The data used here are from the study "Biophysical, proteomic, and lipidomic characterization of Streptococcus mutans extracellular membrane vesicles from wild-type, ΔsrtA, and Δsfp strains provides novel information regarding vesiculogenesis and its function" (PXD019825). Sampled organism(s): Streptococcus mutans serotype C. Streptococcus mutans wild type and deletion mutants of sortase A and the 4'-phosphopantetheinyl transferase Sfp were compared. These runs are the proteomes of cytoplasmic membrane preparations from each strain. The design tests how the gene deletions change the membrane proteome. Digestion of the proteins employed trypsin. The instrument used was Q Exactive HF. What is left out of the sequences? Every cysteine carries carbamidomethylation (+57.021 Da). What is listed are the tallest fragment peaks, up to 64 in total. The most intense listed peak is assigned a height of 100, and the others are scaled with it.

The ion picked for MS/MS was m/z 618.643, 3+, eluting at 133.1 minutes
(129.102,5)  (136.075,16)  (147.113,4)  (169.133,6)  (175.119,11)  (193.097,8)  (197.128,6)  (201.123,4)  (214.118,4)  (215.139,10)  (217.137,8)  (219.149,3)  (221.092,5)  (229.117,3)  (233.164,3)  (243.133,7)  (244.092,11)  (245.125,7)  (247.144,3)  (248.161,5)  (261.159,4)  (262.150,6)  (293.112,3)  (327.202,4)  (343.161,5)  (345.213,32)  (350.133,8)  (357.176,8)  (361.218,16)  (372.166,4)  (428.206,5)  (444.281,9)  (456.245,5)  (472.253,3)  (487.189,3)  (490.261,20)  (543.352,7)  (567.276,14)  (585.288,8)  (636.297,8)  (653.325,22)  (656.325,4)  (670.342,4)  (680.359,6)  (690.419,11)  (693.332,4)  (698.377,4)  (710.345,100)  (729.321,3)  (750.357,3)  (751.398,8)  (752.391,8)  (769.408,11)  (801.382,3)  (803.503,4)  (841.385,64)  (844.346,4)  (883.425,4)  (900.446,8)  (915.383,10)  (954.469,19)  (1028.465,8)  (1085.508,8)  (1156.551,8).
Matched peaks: y1 175.119, y2 262.150, y3 361.218, y4 490.261, y5 653.325, y6 710.345, y7 841.385, y8 954.469, y9 1085.508, y10 1156.551, b2 243.133, b4 456.245, b5 585.288, b6 698.377, b7 769.408, b8 900.446, y2-NH3 245.125, y4-H2O 472.253, y5-NH3 636.297, b5-H2O 567.276, b6-H2O 680.359, b7-H2O 751.398, b8-NH3 883.425, a2 215.139, GY-CO internal 193.097, EV-CO internal 201.123, VN internal 214.118, GY internal 221.092, EV internal 229.117, NE internal 244.092, YE internal 293.112, LVN internal 327.202, VNE internal 343.161, GYE internal 350.133, NEI internal 357.176, Imm-Y 136.075
Candidate peptides:
1. ELVNEIAMLMGYEVSR (99%)
PTMs: none
Cleavages seen: 13 of 15
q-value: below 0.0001
Protein's organism: Streptococcus mutans
Likely interfering peptide: AYHDLEDALKDIDAVLFVVPTK [z=4] - y1 147.113, y2 248.161, y3 345.213, b3 372.166, y4 444.281, b4 487.189, y5 543.352, y6 690.419, b6 729.321, y7 803.503, b7 844.346, b8 915.383, b9 1028.465